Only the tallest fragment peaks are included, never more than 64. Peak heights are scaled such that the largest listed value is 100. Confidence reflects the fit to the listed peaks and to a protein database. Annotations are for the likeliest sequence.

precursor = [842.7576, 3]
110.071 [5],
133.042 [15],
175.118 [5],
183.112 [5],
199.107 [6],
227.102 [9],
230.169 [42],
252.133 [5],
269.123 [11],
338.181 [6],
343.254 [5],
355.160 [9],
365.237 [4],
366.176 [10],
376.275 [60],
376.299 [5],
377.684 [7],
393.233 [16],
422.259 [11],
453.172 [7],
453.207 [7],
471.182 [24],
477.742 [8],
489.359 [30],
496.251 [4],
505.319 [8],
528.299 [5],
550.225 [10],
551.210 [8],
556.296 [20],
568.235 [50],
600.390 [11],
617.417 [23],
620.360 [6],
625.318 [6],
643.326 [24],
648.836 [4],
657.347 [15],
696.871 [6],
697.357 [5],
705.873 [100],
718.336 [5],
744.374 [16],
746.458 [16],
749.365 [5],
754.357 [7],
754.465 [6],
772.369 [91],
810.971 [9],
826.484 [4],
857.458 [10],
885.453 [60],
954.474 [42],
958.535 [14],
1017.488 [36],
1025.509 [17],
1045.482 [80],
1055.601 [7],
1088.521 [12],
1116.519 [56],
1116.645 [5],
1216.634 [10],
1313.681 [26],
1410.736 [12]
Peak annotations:
y1 376.275
y2 489.359
y3 617.417
y4 746.458
y5(2+) 422.259
y6 958.535
y9 1216.634
y10 1313.681
y10(2+) 657.347
y11 1410.736
y11(2+) 705.873
b1 393.233
b2 556.296
b3 643.326
b4 772.369
b5 885.453
b6 1045.482
b7 1116.519
y3-17 600.390
y5-17 826.484
y10-17(2+) 648.836
y11-18(2+) 696.871
y11-17(2+) 697.357
b3-18 625.318
b4-18 754.357
a1 365.237
a2 528.299
a4 744.374
a5 857.458
a6 1017.488
a7 1088.521
PE-28 internal 199.107
PE internal 227.102
PPG internal 252.133
PGN internal 269.123
PEQ internal 355.160
PPGN internal 366.176
PPGNS internal 453.207
PGNSD internal 471.182
PPGNSD internal 568.235
C(cam) immonium 133.042
cleaved tag 230.169
Top candidate: [TMT6plex]-YYSELC[Carbamidomethyl]APPGNSDPEQLK[TMT6plex] (almost certain, 99%)
Modified residues: a TMT 6/10/11-plex tag on the N-terminus, carbamidomethylation on C6 and a TMT 6/10/11-plex tag on K18 | Monoisotopic mass: 2525.2514 Da | Precursor error: -0.2 ppm | Cleavages seen: 15 of 17 | Measured neutral mass: 2525.251 Da | Residues the ladder does not order: G10-S12

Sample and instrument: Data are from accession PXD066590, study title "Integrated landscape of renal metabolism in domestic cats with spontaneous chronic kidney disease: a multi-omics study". organism=Felis catus. Protein digestion was performed with trypsin. The instrument used was Orbitrap Fusion Lumos.